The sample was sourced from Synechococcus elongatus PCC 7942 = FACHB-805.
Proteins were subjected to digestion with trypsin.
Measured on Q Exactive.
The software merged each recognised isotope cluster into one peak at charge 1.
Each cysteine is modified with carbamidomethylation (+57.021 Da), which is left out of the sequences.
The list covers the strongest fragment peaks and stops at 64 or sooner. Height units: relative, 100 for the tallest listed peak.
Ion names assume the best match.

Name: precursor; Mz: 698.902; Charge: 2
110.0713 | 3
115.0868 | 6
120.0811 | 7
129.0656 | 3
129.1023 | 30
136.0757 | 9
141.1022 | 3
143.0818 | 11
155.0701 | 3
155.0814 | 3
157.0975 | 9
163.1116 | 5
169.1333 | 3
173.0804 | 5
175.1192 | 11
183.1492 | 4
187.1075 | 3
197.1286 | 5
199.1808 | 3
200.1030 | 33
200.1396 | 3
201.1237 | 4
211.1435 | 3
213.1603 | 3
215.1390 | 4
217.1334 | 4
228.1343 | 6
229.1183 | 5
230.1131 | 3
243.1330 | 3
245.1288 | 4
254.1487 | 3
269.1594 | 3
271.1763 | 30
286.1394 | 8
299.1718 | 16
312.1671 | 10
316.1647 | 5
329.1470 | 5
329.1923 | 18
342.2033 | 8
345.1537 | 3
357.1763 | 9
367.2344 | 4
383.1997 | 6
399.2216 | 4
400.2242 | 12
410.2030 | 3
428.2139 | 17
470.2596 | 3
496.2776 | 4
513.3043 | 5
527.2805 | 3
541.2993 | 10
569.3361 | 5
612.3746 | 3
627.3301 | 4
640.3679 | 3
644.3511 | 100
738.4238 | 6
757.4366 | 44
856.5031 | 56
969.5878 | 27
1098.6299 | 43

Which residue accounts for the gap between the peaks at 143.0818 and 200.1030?
Gap of 57.0212 observed, consistent with residue mass 57.0215 for glycine (G).

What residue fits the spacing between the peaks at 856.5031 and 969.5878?
For a gap of 113.0847, the match is leucine or isoleucine (L/I), with residue mass 113.0841.

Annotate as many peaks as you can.
175.12: y1; 329.19: y3; 644.35: y6; 757.44: y7; 856.50: y8; 969.59: y9; 1098.63: y10; 143.08: b2; 200.10: b3; 299.17: b4; 428.21: b5; 541.30: b6; 640.37: b7; 312.17: y3-NH3; 383.20: y4-NH3; 627.33: y6-NH3; 410.20: b5-H2O; 115.09: a2; 271.18: a4; 513.30: a6; 612.37: a7; 129.07: internal AG; 129.10: internal GV-CO; 155.08: internal PG; 157.10: internal GV; 183.15: internal LP-CO; 201.12: internal VE-CO; 211.14: internal LP; 213.16: internal IV; 215.14: internal EI-CO; 217.13: internal PF-CO; 228.13: internal AGV; 229.12: internal VE; 243.13: internal EI; 245.13: internal PF; 286.14: internal GVE; 316.16: internal PFA; 342.20: internal VEI; 357.18: internal AGVE; 399.22: internal GVEI; 120.08: imm F

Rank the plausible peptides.
1) AAGVEIVLPFAPGR [almost certain, 99%]

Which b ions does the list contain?
b2, b3, b4, b5, b6 and b7.

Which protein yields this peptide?
Catalase-peroxidase (katG, Q31MN3), residues 539 to 552.